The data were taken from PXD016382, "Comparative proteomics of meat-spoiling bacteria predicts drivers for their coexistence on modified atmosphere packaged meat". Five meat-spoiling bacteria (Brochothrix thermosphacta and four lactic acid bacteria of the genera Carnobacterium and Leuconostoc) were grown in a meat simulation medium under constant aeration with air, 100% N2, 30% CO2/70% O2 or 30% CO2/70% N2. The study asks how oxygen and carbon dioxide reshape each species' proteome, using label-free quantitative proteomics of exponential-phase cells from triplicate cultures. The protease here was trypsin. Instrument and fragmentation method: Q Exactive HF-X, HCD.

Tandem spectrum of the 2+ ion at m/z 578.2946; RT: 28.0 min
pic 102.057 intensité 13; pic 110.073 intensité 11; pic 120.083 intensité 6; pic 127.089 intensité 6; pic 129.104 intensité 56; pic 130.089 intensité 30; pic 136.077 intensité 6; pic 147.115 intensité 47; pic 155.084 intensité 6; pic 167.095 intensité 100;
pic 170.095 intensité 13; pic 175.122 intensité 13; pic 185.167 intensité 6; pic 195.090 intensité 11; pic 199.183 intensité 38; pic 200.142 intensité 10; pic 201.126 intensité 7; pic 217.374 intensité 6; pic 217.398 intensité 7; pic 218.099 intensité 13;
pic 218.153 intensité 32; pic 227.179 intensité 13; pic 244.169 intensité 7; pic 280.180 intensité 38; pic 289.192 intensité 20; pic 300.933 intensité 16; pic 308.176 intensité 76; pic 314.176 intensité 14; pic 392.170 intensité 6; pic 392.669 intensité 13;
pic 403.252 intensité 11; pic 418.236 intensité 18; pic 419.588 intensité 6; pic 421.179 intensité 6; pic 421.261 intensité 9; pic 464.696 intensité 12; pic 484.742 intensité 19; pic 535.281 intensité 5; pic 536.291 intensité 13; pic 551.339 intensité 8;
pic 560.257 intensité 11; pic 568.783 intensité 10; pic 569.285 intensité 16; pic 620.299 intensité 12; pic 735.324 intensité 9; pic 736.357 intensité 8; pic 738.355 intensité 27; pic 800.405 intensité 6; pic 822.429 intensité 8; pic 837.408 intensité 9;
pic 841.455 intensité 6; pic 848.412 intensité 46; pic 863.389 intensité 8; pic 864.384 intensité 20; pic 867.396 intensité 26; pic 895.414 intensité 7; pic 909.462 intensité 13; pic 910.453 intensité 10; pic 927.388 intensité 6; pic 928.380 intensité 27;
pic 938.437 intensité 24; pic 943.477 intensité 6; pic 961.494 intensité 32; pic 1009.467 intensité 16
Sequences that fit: {"H(+57.02)LIDSDEAAK": 0.70, "(+57.02)-HLIDSDEAAK": 0.20}
These differ only in where the modification sits.
Measured neutral mass: 1154.575 Da
Interpreted peaks (first sequence):
167.095 a1+
308.176 b2+
129.104 y1-H2O+
147.115 y1+
848.412 y8+
280.180 a2+
199.183 internal-LI-CO
218.153 y2+
961.494 y9+
130.089 y1-NH3+
738.355 b6+
867.396 b7+
938.437 b8+
289.192 y3+
418.236 y4+
569.285 prec-H2O++
1009.467 b9+
227.179 internal-LI
102.057 immonium E
536.291 b4+
620.299 y6+
110.073 immonium H
403.252 b3-H2O+
200.142 y2-H2O+
421.261 b3+
735.324 y7+
201.126 y2-NH3+
943.477 y9-H2O+